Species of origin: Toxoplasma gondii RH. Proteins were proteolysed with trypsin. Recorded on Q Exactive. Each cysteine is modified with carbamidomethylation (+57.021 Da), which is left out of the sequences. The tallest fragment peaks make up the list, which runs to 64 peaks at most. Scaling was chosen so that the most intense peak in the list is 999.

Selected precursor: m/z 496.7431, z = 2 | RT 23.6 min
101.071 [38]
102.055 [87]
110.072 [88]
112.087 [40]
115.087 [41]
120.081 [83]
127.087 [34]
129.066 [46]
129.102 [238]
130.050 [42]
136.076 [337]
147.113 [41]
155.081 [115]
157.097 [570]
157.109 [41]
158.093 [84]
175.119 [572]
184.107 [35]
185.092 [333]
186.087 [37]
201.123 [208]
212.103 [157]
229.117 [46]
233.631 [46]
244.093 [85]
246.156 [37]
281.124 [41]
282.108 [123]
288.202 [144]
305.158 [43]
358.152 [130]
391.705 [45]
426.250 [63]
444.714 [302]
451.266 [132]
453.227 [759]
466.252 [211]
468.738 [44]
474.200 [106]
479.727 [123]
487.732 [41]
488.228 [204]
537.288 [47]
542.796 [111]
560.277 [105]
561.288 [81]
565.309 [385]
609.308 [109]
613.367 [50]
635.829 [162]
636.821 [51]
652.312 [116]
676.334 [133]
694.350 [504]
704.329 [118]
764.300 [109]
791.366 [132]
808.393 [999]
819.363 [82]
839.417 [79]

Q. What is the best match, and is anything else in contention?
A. {"SPNENYLR": "99%"}

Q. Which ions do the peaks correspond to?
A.
m/z 102.055: immonium E
m/z 112.087: immonium R-NH3
m/z 136.076: immonium Y
m/z 157.097: a2
m/z 157.109: y1-H2O
m/z 158.093: y1-NH3
m/z 175.119: y1
m/z 184.107: int(PN-CO)
m/z 185.092: b2
m/z 212.103: int(PN)
m/z 244.093: int(NE)
m/z 281.124: b3-H2O
m/z 282.108: b3-NH3
m/z 288.202: y2
m/z 444.714: y7-NH3++
m/z 451.266: y3
m/z 453.227: y7++
m/z 488.228: prec-NH3++
m/z 565.309: y4
m/z 676.334: y5-H2O
m/z 694.350: y5
m/z 791.366: y6-NH3
m/z 808.393: y6

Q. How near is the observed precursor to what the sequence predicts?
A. The calculated m/z comes out at 496.7434, for an error of -0.7 ppm.

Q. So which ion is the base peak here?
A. You are looking at y6 at m/z 808.393, which corresponds to the last 6 residues (NENYLR), charge 1+.

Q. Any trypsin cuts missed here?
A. Zero missed sites.

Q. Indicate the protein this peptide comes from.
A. Myosin-B/C (O00936), residues 913 to 920.